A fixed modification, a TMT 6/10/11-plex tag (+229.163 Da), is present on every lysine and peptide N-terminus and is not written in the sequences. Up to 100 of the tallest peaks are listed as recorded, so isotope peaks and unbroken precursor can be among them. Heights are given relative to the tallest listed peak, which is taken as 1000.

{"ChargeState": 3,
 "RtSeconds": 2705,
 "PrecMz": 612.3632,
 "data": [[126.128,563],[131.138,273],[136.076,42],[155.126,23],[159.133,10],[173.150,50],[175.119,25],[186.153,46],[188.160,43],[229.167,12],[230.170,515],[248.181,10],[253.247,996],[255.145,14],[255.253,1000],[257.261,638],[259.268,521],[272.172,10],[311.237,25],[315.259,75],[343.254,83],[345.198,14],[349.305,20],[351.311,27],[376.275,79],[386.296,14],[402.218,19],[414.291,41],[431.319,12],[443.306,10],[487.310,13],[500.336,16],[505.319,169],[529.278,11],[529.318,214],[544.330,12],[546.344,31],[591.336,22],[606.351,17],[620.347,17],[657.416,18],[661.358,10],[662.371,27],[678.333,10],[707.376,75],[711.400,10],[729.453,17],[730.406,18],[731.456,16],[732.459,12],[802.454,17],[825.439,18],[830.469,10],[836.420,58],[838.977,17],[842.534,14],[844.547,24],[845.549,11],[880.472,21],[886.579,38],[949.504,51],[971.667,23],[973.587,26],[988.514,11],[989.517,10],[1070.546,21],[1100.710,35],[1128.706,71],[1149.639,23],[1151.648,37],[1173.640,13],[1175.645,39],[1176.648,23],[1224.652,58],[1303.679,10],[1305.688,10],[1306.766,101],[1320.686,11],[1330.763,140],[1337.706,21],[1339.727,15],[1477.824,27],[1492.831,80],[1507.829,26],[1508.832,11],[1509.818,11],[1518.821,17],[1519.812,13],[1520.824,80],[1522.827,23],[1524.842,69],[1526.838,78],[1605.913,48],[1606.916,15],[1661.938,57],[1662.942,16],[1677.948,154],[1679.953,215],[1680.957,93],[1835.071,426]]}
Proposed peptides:
* LADKLESDEK: near certain
Calculated mass: 1834.0656 Da | Error: +1.2 ppm | Neutral mass: 1834.068 Da
Marked peaks: y_1 = 376.275, y_2 = 505.319, y_3 = 620.347, y_4 = 707.376, y_5 = 836.420, y_6 = 949.504, y_7 = 1306.766, y_8++ = 711.400, y_9 = 1492.831, b_1 = 343.254, b_2 = 414.291, b_3 = 529.318, b_4 = 886.579, b_5++ = 500.336, b_6 = 1128.706, b_8 = 1330.763, b_9++ = 730.406, y_2-H2O = 487.310, a_1 = 315.259, a_2 = 386.296, a_6 = 1100.710, precursor = 1835.071, whole tag = 230.170, reporter ion = 126.128, reporter ion = 131.138

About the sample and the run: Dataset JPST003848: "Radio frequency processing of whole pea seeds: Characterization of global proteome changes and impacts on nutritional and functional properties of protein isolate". This sample is of Lathyrus oleraceus subsp. oleraceus origin. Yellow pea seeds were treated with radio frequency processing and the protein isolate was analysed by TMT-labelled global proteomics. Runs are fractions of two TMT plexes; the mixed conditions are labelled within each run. Protein digestion was performed with trypsin. What were the spectra measured on? Q Exactive.